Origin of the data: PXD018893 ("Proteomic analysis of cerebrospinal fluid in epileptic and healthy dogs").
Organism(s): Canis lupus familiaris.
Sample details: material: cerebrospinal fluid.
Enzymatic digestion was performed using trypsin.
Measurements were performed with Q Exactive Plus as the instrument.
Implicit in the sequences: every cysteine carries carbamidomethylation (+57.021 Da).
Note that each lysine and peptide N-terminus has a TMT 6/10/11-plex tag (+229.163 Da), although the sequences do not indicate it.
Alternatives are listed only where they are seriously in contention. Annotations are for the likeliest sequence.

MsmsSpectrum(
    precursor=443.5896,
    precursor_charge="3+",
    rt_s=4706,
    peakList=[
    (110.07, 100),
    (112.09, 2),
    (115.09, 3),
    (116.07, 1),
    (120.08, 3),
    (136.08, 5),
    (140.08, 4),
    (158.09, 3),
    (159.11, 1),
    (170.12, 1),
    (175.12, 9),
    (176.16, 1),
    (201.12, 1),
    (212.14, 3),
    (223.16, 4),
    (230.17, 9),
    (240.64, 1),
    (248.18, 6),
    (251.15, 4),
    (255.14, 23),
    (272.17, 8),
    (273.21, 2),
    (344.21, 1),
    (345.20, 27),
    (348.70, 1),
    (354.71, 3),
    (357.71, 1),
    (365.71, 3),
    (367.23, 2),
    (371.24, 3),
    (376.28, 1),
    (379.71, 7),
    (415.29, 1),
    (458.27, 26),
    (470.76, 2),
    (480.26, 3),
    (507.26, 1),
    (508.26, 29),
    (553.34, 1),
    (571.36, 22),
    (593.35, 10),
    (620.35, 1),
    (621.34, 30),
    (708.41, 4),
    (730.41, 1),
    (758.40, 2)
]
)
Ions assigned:
110.07	Imm-H
112.09	Imm-R-NH3
136.08	Imm-Y
158.09	y1-NH3
175.12	y1
201.12	int(LS)
223.16	int(LH-CO)
230.17	whole tag
251.15	int(LH)
255.14	y2-NH3
272.17	y2
345.20	b1
354.71	y6++
371.24	y3
379.71	b4++
458.27	y4
470.76	b6-H2O++
480.26	a2
508.26	b2
553.34	y5-H2O
571.36	y5
593.35	a3
621.34	b3
708.41	y6
730.41	a4
758.40	b4
Match: N[+0.9840]YLHLSVPR (99%)
Theoretical neutral mass: 1327.7451 Da
Mass error: +1.4 ppm
Bonds covered: 8 of 8
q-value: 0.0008
Order taken from the database: none